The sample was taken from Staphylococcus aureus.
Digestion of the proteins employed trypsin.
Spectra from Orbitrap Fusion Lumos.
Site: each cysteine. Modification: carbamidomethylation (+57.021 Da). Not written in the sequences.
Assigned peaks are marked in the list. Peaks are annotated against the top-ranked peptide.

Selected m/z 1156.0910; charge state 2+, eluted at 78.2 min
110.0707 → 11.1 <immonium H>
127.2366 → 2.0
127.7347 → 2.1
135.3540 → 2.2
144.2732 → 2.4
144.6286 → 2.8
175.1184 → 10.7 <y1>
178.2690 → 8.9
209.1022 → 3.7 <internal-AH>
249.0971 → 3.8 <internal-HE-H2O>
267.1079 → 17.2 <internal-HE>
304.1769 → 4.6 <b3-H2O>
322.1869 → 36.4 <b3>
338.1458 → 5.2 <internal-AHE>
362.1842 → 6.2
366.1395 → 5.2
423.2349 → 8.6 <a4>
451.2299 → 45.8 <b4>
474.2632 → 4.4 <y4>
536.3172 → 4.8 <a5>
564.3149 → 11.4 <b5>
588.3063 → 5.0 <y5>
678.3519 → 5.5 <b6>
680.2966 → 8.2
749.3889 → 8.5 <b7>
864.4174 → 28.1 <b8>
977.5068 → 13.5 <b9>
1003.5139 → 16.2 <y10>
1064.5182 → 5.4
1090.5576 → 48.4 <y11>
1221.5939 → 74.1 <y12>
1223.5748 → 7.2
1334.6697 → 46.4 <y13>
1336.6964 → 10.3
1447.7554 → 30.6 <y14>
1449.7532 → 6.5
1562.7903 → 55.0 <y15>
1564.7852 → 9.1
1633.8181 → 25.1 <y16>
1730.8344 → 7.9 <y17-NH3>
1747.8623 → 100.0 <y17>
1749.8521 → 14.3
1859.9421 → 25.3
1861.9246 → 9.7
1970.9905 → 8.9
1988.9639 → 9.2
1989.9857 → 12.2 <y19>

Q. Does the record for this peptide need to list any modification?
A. Negative.

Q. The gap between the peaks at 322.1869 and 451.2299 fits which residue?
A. A residue mass of 129.0426, that of glutamate (E), matches the observed gap of 129.0430.

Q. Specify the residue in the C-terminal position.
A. R = arginine.

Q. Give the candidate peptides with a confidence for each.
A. LAHEINADLIMSGTSGLNAVER
Assignment confidence: very high, 99%
Alternatives: n/a

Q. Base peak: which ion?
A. That peak, m/z 1747.8623, is y17: the last 17 residues (NADLIMSGTSGLNAVER), charge 1+.